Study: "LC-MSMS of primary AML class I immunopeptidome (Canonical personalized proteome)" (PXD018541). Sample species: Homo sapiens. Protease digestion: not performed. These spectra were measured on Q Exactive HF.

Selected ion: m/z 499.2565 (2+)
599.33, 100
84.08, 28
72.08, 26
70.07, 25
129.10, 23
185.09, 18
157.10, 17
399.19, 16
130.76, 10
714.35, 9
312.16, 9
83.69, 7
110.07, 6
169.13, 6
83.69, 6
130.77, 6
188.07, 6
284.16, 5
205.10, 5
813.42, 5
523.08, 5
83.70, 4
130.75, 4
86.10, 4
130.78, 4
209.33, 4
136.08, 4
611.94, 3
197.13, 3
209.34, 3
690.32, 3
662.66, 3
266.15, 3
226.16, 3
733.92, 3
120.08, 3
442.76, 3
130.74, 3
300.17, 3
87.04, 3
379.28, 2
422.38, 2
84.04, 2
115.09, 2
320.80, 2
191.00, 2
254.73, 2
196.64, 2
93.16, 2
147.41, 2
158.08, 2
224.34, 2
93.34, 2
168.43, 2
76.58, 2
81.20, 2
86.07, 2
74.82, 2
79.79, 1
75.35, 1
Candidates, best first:
  SPVDPGARQA, high, 90%
PTMs: none | Explained intensity: 57% | Cleavages seen: 3 of 9 | Protein match: Rap guanine nucleotide exchange factor 6 (RAPGEF6, Q8TEU7) | Protein's organism: Homo sapiens | Precursor neutral mass: 996.498 Da
Assignments:
imm(P) 70.07
imm(V) 72.08
imm(Q-17) 84.04
a2 157.10
internal-PV-28 169.13
b2 185.09
internal-PV 197.13
b3-18 266.15
b3 284.16
y6^2 300.17
internal-PVD 312.16
b4 399.19
y6 599.33
y7 714.35
y8 813.42